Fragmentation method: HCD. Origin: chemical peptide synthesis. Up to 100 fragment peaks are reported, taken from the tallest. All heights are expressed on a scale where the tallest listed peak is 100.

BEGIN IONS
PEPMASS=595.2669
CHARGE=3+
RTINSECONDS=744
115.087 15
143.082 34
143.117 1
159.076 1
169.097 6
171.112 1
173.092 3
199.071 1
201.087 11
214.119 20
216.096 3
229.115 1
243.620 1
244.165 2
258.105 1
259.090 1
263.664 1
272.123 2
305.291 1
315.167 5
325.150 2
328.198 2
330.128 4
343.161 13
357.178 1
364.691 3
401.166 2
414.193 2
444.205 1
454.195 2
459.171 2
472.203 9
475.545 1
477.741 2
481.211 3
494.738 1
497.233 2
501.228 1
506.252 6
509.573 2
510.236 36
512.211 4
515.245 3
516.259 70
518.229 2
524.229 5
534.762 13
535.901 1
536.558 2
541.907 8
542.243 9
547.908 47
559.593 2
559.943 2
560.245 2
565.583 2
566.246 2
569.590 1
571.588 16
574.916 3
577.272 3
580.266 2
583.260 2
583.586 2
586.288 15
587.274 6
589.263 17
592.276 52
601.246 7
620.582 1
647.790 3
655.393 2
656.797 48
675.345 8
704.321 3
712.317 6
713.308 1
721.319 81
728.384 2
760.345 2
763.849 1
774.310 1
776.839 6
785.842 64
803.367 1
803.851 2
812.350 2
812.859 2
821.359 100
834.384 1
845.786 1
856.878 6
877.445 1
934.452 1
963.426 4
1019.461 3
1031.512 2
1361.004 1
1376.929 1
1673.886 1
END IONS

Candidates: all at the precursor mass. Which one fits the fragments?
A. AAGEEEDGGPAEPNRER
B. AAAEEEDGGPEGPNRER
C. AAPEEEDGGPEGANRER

AAAEEEDGGPEGPNRER, candidate B. Number of matched b and y ions: 3 for A, 16 for B and 3 for C.

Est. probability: 99%
Fragment assignments: 728.384 y6; 364.691 y6²⁺; 477.741 y8²⁺; 506.252 y9²⁺; 534.762 y10²⁺; 592.276 y11²⁺; 656.797 y12²⁺; 721.319 y13²⁺; 785.842 y14²⁺; 524.229 y14³⁺; 821.359 y15²⁺; 547.908 y15³⁺; 856.878 y16²⁺; 571.588 y16³⁺; 143.082 b2; 214.119 b3; 343.161 b4; 472.203 b5; 601.246 b6; 647.790 y12-H2O²⁺; 712.317 y13-H2O²⁺; 776.839 y14-H2O²⁺; 812.350 y15-H2O²⁺; 325.150 b4-H2O; 454.195 b5-H2O; 115.087 a2; 315.167 a4; 589.263 parent-H2O³⁺; 173.092 internal AE-CO; 201.087 internal AE; 259.090 internal EE; 272.123 internal AAE; 330.128 internal AEE; 401.166 internal AAEE; 459.171 internal AEEE; 812.859 y15-H2O²⁺ 13C